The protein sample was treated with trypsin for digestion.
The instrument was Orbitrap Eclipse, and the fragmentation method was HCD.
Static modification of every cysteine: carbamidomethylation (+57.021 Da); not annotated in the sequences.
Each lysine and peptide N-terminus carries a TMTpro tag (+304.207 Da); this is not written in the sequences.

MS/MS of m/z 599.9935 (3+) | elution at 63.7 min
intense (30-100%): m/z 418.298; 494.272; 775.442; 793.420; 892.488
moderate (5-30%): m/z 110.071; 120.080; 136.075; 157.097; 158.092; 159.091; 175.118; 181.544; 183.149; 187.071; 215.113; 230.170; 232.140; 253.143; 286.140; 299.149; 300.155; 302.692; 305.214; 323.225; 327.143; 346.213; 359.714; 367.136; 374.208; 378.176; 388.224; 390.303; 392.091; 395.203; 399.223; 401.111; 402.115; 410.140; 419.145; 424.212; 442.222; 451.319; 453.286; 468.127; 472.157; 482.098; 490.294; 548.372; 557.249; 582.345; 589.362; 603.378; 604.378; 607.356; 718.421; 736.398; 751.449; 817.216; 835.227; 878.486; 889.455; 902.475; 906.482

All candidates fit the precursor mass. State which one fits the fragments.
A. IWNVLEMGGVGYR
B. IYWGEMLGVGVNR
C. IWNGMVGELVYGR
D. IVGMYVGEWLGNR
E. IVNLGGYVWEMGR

C fits best.

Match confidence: firm, 99%
Labelled peaks: y1 (175.12); y2 (232.14); y3 (395.20); y4 (494.27); y5 (607.36); y6 (736.40); y7 (793.42); y8 (892.49); b1 (418.30); b2 (604.38); b3 (718.42); b4 (775.44); b5 (906.48); y1-NH3 (158.09); y2-NH3 (215.11); y3-NH3 (378.18); b5-NH3 (889.46); a1 (390.30); a5 (878.49); int VG (157.10); int GE (187.07); int VGE (286.14); int GEL (300.16); int VGEL (399.22); Imm-Y (136.08); Imm-W (159.09); whole tag (305.21)